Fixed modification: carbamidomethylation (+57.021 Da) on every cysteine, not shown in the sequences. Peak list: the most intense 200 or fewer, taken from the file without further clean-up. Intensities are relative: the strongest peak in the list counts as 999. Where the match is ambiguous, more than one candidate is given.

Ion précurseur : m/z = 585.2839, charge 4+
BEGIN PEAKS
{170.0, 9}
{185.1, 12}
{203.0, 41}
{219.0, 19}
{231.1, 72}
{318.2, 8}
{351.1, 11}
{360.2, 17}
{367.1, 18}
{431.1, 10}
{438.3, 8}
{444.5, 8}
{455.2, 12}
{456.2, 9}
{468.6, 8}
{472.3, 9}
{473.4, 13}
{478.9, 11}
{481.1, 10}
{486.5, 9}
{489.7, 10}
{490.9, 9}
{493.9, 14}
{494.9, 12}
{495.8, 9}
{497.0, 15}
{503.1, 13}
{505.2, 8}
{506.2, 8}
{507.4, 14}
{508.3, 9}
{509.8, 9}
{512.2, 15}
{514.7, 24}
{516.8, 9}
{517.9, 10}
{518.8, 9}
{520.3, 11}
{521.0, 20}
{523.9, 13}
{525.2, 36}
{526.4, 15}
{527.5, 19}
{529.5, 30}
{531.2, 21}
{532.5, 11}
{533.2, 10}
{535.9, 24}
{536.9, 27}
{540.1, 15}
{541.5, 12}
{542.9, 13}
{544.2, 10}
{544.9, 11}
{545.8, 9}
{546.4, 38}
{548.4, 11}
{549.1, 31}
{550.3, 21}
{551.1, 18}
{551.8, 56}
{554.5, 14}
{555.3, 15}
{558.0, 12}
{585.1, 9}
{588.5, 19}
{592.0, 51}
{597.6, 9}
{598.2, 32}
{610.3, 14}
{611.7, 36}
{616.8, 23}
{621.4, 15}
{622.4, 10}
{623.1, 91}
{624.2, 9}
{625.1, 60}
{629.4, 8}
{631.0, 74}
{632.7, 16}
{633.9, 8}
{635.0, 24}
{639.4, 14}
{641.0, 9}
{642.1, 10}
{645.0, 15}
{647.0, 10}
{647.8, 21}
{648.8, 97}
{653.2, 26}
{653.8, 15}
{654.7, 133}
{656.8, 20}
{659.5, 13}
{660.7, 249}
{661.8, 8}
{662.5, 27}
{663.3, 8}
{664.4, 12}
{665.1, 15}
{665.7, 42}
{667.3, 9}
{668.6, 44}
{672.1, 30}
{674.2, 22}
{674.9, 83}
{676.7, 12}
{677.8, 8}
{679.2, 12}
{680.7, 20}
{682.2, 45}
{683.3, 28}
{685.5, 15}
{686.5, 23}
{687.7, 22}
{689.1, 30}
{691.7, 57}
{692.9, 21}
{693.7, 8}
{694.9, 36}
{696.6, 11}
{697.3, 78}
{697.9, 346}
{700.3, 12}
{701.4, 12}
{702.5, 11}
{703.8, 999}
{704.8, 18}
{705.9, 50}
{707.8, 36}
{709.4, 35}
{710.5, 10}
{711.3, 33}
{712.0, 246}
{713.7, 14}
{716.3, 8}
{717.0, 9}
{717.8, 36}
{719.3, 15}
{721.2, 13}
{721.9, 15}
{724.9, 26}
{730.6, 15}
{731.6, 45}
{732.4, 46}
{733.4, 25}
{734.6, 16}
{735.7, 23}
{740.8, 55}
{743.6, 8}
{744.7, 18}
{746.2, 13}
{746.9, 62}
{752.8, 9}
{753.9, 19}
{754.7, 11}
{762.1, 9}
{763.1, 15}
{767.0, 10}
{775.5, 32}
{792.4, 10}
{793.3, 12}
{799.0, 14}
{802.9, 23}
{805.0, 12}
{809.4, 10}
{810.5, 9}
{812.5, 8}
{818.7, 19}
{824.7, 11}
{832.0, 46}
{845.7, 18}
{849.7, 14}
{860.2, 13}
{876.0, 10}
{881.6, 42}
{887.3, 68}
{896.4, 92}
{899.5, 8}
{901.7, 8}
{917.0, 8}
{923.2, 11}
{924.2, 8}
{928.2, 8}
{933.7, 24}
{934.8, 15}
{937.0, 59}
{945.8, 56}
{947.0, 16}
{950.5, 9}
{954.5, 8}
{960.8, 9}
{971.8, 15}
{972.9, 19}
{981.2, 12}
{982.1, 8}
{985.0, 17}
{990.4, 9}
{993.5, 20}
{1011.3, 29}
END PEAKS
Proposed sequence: TEELDDETLRKYIYGGHVAE
Match confidence: almost certain, 99%
Alternatives: none
Formula: C102H156N26O37 | Calculated mass: 2337.1125 Da | Cleavages seen: 3 of 19 | Neutral mass: 2337.106 Da | Order not shown by the fragments: T1-E2, L4-I13, Y14-E20
Assignments: 703.8 is y12++ or y18+++ | 660.7 is y17+++ | 654.7 is y17-H2O+++ or y17-NH3+++ | 231.1 is b2 | 732.4 is y7 | 733.4 is y7 13C

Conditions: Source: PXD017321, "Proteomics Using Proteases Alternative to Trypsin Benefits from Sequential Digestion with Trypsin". Origin (species): Schizosaccharomyces pombe OY26. Cells lysed in RIPA with protease inhibitors, short in-gel run on 4-12% Bis-Tris gel, reduction/alkylation, in-gel digestion (AspN or GluC, 16 h), C18 StageTip desalting; nanoLC C18 110 min gradient, Orbitrap Elite, top-20 CID in ion trap. The sample: strain: oy26; material: whole cell lysate; extract: in-gel digest with GluC. The digesting enzyme was Glu-C. Mass spectrometer LTQ Orbitrap Elite, fragmentation CID. Fragment tolerance: 0.5 m/z.